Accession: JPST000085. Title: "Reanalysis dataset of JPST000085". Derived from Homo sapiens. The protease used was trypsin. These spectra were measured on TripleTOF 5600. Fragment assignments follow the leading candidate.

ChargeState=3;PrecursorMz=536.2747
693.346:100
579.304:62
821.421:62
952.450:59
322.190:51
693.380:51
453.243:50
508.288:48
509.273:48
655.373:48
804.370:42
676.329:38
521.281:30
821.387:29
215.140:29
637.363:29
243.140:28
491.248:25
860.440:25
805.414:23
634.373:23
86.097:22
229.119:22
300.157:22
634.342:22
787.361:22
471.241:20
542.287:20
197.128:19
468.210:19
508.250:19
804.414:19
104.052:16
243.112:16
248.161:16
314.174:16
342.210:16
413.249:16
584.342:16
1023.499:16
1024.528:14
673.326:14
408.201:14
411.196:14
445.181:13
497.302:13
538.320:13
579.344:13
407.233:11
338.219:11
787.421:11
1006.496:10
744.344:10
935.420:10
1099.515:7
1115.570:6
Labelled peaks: [(322.190, "y(2) +FR"), (579.304, "y(4) +AW"), (693.346, "y(5) +N"), (821.421, "y(6) +Q"), (952.450, "y(7) +M"), (1023.499, "y(8) +A"), (243.140, "b(2) +EL"), (471.241, "b(4) +LD"), (584.342, "b(5) +L"), (655.373, "b(6) +A"), (491.248, "y(3)-NH3"), (676.329, "y(5)-NH3"), (804.370, "y(6)-NH3"), (935.420, "y(7)-NH3"), (468.210, "y(7)-NH3(2+)"), (453.243, "b(4)-H2O"), (637.363, "b(6)-H2O"), (215.140, "a(2)"), (229.119, "int. LD"), (243.112, "int. QN"), (300.157, "int. DLA"), (86.097, "immonium L/I"), (104.052, "immonium M")]
Ranking:
* ELLDLAMQNAWFR: near certain, 99%
PTMs: none
Calculated mass: 1605.7973 Da
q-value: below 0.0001
Protein match: ATP-dependent RNA helicase DDX42 (DDX42, Q86XP3)
Measured neutral mass: 1605.802 Da